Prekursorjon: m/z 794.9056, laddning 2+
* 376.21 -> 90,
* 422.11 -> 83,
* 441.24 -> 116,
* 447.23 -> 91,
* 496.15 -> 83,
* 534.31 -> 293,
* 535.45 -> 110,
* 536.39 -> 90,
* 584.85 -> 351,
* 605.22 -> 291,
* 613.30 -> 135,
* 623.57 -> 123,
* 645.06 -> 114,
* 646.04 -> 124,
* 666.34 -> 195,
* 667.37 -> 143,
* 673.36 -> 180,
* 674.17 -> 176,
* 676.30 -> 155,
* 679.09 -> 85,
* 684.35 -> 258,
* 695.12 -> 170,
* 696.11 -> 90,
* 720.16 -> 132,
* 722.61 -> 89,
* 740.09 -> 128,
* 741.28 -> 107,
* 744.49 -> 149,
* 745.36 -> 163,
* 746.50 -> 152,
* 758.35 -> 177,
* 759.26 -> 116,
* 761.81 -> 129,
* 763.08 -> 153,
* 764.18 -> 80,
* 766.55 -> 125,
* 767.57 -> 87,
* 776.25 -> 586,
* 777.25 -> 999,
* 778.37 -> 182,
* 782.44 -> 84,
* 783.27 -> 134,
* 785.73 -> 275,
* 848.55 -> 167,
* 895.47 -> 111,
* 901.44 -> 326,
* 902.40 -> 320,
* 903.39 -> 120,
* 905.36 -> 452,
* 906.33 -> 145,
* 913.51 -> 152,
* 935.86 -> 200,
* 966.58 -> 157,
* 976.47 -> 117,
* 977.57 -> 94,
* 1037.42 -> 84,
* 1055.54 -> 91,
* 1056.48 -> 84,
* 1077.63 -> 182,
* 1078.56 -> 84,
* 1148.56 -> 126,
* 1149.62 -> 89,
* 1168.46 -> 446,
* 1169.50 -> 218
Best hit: AAGAAVATAGATAASAGSGR (confidence 99%)
Modified residues: none
Theoretical neutral mass: 1587.7965 Da
Precursor mass error: +0.1 ppm
Intensity explained: 44%
Backbone bonds with an ion: 11 of 19
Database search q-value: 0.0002
Precursor neutral mass: 1587.797 Da
Stretches of unproven order: A1-V6, G17-R20
Fragment assignments: y4 376.21 | b6 441.24 | y5 447.23 | y6 534.31 | y6 isotope 535.45 | y7 605.22 | b8 613.30 | b9-H2O 666.34 | y8 676.30 | b9 684.35 | y9 777.25 | y9 isotope 778.37 | prec-H2O^2+ 785.73 | y10 848.55 | b12-H2O 895.47 | y11 905.36 | y11 isotope 906.33 | b12 913.51 | y12 976.47 | b14-H2O 1037.42 | b14 1055.54 | y13 1077.63 | y13 isotope 1078.56 | y14 1148.56 | y14 isotope 1149.62

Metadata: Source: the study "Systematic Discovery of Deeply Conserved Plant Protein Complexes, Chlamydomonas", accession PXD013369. The sample was sourced from Chlamydomonas reinhardtii. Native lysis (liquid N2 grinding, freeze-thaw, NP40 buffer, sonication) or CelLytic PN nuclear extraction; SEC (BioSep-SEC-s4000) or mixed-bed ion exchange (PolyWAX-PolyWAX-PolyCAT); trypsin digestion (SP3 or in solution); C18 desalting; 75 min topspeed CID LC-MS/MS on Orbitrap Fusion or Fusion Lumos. The sample: run type: fraction series; strain: UTEX 2337 (cell wall-less); material: whole cells; extract: nuclear extract (CelLytic PN kit); method: size exclusion fractionation (BioSep-SEC-s4000), Orbitrap Fusion; fraction: 14. Digestion of the proteins employed trypsin. Fragment masses are of low resolution, good to about 0.5 m/z.